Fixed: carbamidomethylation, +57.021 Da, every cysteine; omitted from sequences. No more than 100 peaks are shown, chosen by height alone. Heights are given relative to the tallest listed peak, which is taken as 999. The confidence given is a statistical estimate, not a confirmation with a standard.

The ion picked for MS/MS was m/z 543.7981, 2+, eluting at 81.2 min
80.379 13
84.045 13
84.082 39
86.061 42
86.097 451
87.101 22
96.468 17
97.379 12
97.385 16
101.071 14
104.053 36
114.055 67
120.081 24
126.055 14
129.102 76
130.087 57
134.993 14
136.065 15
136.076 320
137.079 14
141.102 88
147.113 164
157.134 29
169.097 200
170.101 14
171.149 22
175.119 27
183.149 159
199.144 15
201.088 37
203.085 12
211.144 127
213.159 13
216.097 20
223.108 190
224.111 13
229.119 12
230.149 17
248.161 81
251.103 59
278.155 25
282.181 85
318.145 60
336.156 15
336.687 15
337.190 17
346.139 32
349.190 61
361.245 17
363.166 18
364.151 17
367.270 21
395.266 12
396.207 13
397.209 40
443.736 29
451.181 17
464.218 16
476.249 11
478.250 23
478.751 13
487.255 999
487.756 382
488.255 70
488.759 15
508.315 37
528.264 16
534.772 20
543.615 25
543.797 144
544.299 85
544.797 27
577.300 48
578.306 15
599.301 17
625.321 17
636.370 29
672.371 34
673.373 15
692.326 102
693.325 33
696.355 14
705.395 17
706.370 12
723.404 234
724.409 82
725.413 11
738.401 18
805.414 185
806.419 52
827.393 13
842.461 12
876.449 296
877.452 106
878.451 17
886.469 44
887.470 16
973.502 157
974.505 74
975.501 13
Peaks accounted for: 147.113 = y(1) +K, 278.155 = y(2) +M, 349.190 = y(3) +A, 464.218 = y(4) +D, 577.300 = y(5) +L, 692.326 = y(6) +D, 805.414 = y(7) +L, 876.449 = y(8) +A, 973.502 = y(9) +P, 487.255 = y(9) 2+, 211.144 = b(2) +LP, 282.181 = b(3) +A, 395.266 = b(4) +L, 738.401 = b(7) +DLD, 129.102 = y(1)-H2O, 130.087 = y(1)-NH3, 478.250 = y(9)-H2O 2+, 183.149 = a(2), 367.270 = a(4), 543.797 = precursor 2+, 141.102 = PA-CO internal, 169.097 = PA internal, 203.085 = AM internal, 229.119 = LD internal, 397.209 = PALD internal, 625.321 = PALDLD internal, 84.082 = imm K-NH3, 86.097 = imm L/I, 104.053 = imm M, 87.101 = imm L/I iso1, 170.101 = PA internal iso1, 478.751 = y(9)-H2O 2+ iso1, 487.756 = y(9) 2+ iso1, 488.255 = y(9) 2+ iso2, 488.759 = y(9) 2+ iso3, 544.299 = precursor 2+ iso1, 544.797 = precursor 2+ iso2, 578.306 = y(5) iso1, 693.325 = y(6) iso1, 806.419 = y(7) iso1, 877.452 = y(8) iso1, 878.451 = y(8) iso2, 974.505 = y(9) iso1, 975.501 = y(9) iso2
Proposed peptide: LPALDLDAMK - 0.99
Chemical formula: C48H83N11O15S
Error: +2.4 ppm
Intensity explained: 69%
Bond coverage: 9 of 9
Protein match: pyruvate carboxylase (WBGene00118450, A0A2A6BWF1)
Residues whose order the peaks leave open: none

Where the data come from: The study covers Caenorhabditis briggsae and Pristionchus pacificus. Gravid adult lysate immunoprecipitation; short SDS-PAGE run, in-gel trypsin digestion, StageTip desalting; nano-LC C18 94 min gradient on Q Exactive Plus, top 10 data-dependent acquisition, label-free quantification with MaxQuant. The sample: material: whole animals (gravid adults); genotype: wild type; treatment: IgG control (rabbit IgG); time: adult; extract: immunoprecipitation. Proteins were proteolysed with trypsin. Which instrument and fragmentation? Q Exactive Plus and HCD.